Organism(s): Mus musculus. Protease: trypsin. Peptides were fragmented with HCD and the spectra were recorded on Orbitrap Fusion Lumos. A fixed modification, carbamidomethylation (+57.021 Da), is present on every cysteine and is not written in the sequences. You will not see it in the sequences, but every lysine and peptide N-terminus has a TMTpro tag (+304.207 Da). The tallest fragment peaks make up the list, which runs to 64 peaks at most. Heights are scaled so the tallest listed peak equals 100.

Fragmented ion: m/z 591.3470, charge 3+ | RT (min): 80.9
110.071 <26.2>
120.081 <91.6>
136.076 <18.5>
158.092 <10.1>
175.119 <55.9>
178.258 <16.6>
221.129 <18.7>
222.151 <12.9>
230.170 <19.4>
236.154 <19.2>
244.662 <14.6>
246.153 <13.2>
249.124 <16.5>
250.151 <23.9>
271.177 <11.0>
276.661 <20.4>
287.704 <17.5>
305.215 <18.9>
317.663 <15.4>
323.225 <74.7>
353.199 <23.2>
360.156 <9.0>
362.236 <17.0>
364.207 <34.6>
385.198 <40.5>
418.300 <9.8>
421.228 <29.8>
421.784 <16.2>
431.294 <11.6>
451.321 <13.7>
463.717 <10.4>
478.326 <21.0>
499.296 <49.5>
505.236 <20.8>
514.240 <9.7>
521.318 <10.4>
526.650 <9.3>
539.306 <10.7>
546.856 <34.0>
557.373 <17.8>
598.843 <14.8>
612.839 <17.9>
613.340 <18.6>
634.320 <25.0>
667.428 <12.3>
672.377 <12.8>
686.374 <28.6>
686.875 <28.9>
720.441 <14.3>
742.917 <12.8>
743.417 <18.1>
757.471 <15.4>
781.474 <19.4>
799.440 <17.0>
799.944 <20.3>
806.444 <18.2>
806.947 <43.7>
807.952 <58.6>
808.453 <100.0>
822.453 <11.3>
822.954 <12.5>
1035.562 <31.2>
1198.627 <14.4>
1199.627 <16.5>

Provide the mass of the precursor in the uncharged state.
1771.019 Da, obtained as 3 × (m/z − 1.00728).

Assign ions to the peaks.
F immonium (120.081) | Y immonium (136.076) | y1-17 (158.092) | y1 (175.119) | y2-17 (271.177) | b2^2 (287.704) | tag ion (305.215) | b1 (418.300) | b6^2 (539.306) | b2-17 (557.373) | b7^2 (612.839) | b7^2 isotope (613.340) | b8^2 (686.374) | b8^2 isotope (686.875) | b3-17 (720.441) | b9^2 (742.917) | b9^2 isotope (743.417) | y8 (1035.562) | y9 (1198.627) | y9 isotope (1199.627)

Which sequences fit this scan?
IRYPENFFLLR
ID confidence: near certain, 99%

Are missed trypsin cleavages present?
The enzyme failed to cut after R2, giving a count of 1.

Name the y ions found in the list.
y1, y8 and y9.

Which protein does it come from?
Serine/threonine-protein phosphatase PP1-alpha catalytic subunit (Ppp1ca, P62137), residues 112 to 122.